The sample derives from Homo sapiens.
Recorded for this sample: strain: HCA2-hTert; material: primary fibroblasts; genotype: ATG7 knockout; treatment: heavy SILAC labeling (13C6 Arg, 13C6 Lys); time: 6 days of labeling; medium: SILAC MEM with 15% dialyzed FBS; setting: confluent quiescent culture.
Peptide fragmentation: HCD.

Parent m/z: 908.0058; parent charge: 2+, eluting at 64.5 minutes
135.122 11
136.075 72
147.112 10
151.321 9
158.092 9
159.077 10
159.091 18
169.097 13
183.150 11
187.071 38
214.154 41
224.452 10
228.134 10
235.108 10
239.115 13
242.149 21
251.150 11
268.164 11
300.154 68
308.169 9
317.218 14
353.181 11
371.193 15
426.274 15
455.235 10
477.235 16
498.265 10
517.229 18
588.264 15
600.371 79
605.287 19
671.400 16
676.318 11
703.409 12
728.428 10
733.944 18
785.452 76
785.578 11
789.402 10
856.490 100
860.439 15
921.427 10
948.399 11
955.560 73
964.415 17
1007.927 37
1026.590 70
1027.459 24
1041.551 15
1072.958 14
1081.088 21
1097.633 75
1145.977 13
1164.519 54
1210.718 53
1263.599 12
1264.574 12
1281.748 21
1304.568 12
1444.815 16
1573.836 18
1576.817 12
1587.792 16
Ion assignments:
- 147.112: y1 +K
- 317.218: y3 +GI
- 600.371: y6 +PSV
- 671.400: y7 +A
- 728.428: y8 +G
- 785.452: y9 +G
- 856.490: y10 +A
- 955.560: y11 +V
- 1026.590: y12 +A
- 1097.633: y13 +A
- 1210.718: y14 +L
- 1281.748: y15 +A
- 1444.815: y16 +Y
- 1573.836: y17 +E
- 242.149: b2 +QI
- 371.193: b3 +E
- 605.287: b5 +YA
- 789.402: b7 +LA
- 860.439: b8 +A
- 353.181: b3-18
- 517.229: b4-17
- 588.264: b5-17
- 214.154: a2
- 169.097: int AP
- 228.134: int VAG
- 235.108: int YA
- 477.235: int IEYA
- 136.075: imm(Y)
Sequences that fit:
1. QIEYALAAVAGGAPSVGIK (99%)
Elemental formula: C82H135N21O25
Monoisotopic mass: 1813.9938 Da
Share of listed intensity explained: 61%
Bonds covered: 14 of 18
From protein: Proteasome subunit alpha type-2 (PSMA2, P25787)
Neutral mass: 1813.997 Da
Order not shown by the fragments: Q1-I2, P14-V16, G17-I18